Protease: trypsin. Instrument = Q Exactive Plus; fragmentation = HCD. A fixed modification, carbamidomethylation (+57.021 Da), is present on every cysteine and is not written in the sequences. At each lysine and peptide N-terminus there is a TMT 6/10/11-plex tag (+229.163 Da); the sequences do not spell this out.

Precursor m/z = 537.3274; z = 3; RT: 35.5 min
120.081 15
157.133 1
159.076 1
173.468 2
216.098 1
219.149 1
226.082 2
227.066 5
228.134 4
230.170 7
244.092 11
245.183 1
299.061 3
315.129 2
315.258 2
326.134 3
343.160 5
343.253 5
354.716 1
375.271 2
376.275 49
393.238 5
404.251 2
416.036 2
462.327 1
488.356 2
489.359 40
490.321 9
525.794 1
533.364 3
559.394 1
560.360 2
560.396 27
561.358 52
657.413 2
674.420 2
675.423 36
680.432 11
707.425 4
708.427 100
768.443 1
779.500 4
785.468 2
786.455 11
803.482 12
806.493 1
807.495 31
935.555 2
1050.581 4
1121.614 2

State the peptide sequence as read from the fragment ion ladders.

Precursor m/z = 537.3274, charge = 3+, neutral mass = 1608.960 Da.

With water plus a proton (19.018) as the starting point, the y ladder from the C-terminus reads:
y1 376.275: +357.257 = K(+229.16)
y2 489.359: +113.084 = L/I
y3 560.396: +71.037 = A
y4 675.423: +115.027 = D
y5 803.482: +128.059 = Q
How far from the last y ion to MH+? 806.49 = a gap (residues unknown)

The b ions, taken from the N-terminus, build up from a proton (1.007):
b1 343.253: +342.246 = L/I with the terminal +229.16
b2 490.321: +147.068 = F
b3 561.358: +71.037 = A
b4 708.427: +147.069 = F
b5 807.495: +99.068 = V
b6 935.555: +128.060 = Q
b7 1050.581: +115.026 = D
b8 1121.614: +71.033 = A
Difference between MH+ less water and the last b ion: 470.34 = a mass that would fit K(+229.16) + L/I

This spectrum was matched to LFAFVQDALK, which has a computed mass of 1608.965 Da. The mass differences alone cannot distinguish L from I.

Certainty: 99%
Identified fragments: F immonium (120.081), internal QD-CO (216.098), internal VQ (228.134), whole tag (230.170), internal QD (244.092), y2^2 (245.183), internal QDA (315.129), a1 (315.258), internal VQD (343.160), b1 (343.253), y1 (376.275), y5-H2O^2 (393.238), a2 (462.327), y2 (489.359), b2 (490.321), a3 (533.364), y3 (560.396), b3 (561.358), y4-H2O (657.413), y4 (675.423), a4 (680.432), b4 (708.427), a5 (779.500), y5-H2O (785.468), y5-NH3 (786.455), y5 (803.482), b5 (807.495), b6 (935.555), b7 (1050.581), b8 (1121.614)